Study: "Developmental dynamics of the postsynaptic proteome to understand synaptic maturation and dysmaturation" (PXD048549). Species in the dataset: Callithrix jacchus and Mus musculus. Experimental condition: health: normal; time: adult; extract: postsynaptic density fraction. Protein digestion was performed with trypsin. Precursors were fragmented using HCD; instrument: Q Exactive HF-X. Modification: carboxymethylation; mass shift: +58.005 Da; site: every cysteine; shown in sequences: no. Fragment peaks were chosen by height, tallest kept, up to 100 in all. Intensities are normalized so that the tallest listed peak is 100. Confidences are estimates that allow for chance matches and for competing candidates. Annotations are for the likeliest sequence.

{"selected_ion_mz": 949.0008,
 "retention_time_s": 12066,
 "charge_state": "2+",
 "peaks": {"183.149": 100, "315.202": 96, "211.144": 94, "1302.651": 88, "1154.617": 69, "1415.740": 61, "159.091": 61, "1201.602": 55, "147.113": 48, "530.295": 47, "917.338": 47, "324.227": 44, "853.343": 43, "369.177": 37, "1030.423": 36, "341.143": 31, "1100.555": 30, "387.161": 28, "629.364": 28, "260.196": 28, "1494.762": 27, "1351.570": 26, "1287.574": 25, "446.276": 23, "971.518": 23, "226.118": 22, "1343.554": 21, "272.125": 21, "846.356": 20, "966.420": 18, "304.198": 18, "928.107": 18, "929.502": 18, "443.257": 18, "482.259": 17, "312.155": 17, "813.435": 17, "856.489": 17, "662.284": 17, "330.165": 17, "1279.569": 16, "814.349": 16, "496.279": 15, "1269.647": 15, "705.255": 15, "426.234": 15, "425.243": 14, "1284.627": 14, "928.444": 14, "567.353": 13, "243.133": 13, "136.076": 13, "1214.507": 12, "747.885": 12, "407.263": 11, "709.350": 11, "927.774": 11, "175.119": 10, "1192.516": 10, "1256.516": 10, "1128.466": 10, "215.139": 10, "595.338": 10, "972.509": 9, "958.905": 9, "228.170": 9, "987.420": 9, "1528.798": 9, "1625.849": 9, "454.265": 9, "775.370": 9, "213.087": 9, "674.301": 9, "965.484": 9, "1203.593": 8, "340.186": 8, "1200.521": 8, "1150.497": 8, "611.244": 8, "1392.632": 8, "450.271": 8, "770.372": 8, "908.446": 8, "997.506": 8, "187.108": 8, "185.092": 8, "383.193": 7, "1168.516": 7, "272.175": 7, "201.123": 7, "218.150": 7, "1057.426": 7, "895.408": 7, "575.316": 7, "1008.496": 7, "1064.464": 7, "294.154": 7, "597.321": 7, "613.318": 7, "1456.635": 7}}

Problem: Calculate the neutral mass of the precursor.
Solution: The neutral mass is 1895.987 Da, from (m/z − 1.00728) × 2.

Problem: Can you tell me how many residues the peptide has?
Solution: 18 residues in total.

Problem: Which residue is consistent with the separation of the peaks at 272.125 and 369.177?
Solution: Gap 97.052: proline (P), residue mass 97.053.

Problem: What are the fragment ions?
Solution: 147.11 y1+, 201.12 y2-NH3+, 218.15 y2+, 272.13 b3+, 312.16 DVP internal, 315.20 y3+, 324.23 PIL internal, 369.18 b4+, 426.23 y4-NH3+, 443.26 y4+, 454.27 a5+, 482.26 b5+, 530.30 y5+, 567.35 a6+, 595.34 b6+, 629.36 y6+, 813.44 y15++, 856.49 y8+, 971.52 y9+, 1100.56 y10+, 1201.60 y11+, 1284.63 y12-H2O+, 1302.65 y12+, 1415.74 y13+, 1528.80 y14+, 1625.85 y15+

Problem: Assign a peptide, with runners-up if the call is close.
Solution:
  GDVPILTTEDNIVSQPAK (very strong)

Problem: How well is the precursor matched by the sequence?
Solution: theoretical_mz=948.9993; error=+1.6 ppm.

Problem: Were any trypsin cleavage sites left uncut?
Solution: The peptide contains none.

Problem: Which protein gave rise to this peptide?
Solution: Metaxin (MTX3, A0A8I3X2L5, Callithrix jacchus), residues 51 to 68.

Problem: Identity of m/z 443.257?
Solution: m/z 443.257 represents y4+, namely the last 4 residues (QPAK), charge 1+.